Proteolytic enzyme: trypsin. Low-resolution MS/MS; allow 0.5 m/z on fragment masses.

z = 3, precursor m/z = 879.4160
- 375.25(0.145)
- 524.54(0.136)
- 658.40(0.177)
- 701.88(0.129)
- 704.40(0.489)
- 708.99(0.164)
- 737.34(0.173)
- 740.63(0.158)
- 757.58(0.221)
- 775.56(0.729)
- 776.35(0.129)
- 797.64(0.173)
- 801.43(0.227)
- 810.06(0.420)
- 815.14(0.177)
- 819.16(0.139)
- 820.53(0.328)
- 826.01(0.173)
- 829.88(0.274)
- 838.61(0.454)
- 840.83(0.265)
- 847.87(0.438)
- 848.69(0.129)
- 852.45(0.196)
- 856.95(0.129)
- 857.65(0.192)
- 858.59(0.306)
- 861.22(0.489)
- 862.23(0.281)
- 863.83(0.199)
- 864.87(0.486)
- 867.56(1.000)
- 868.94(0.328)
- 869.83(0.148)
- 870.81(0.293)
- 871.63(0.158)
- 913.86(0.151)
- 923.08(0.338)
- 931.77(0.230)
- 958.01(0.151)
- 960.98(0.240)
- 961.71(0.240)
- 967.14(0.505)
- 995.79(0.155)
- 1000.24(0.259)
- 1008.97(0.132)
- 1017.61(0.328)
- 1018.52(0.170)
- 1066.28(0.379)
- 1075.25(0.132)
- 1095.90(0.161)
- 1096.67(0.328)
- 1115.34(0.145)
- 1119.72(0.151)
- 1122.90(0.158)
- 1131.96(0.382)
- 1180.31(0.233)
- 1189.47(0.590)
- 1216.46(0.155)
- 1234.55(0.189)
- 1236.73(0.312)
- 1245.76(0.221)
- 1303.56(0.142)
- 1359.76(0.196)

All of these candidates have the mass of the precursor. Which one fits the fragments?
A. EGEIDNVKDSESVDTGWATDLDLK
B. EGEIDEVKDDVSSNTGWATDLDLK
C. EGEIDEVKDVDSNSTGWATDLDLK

Final answer: A, EGEIDNVKDSESVDTGWATDLDLK. Per candidate, the matched b and y ions number 23 for A, 18 for B and 17 for C.

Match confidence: confident, 99%
Annotated peaks:
| m/z | ion |
|---|---|
| 375.25 | y3 |
| 704.40 | y6 |
| 961.71 | y8 |
| 1119.72 | y10 |
| 1234.55 | y11 |
| 819.16 | y15++ |
| 1216.46 | b11 |
| 1303.56 | b12 |
| 810.06 | b15++ |
| 838.61 | b16++ |
| 967.14 | b18++ |
| 1017.61 | b19++ |
| 1075.25 | b20++ |
| 1131.96 | b21++ |
| 1189.47 | b22++ |
| 1245.76 | b23++ |
| 958.01 | b18-H2O++ |
| 1236.73 | b23-H2O++ |
| 658.40 | b6 or y12-H2O++ |
| 701.88 | b13++ or y13-H2O++ |
| 775.56 | y7 or y14++ |